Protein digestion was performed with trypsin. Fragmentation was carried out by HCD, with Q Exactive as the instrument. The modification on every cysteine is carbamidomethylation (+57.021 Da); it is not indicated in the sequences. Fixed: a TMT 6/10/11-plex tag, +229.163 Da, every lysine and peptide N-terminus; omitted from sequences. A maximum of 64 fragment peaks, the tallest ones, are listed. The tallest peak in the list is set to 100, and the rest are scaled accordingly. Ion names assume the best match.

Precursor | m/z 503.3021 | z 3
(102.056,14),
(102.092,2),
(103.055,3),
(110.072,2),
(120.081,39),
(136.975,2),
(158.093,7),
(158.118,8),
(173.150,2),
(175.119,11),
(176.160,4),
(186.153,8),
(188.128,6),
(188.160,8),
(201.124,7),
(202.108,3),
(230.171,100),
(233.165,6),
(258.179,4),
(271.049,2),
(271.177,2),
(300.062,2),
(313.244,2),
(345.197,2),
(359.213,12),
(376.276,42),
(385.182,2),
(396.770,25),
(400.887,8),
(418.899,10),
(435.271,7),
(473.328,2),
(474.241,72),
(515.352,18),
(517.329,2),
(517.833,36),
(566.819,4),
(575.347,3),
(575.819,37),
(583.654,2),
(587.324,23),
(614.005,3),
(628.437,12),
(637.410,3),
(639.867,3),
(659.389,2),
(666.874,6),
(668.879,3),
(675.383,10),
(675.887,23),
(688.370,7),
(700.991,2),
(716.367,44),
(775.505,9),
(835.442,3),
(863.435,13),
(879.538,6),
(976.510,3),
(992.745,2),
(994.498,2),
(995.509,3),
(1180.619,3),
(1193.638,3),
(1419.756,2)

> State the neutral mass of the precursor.
1506.884 Da, i.e. (m/z − 1.00728) × 3.

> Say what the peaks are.
102.056 → imm. E
120.081 → imm. F
230.171 → tag ion
258.179 → y2-NH3(2+)
359.213 → b1
376.276 → y1
396.770 → y4(2+)
474.241 → b2
515.352 → y2-NH3
517.833 → y6(2+)
566.819 → b7(2+)
575.347 → y7(2+)
587.324 → b3
628.437 → y3-NH3
688.370 → a4
716.367 → b4
775.505 → y4-NH3
835.442 → a5
863.435 → b5

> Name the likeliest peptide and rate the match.
* EDIEFIRK [high]

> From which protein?
Aspartate--tRNA ligase, mitochondrial (Dars2, Q8BIP0), residues 381 to 388.

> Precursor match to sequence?
The calculated value is m/z 503.3010, and the resulting error is +2.2 ppm.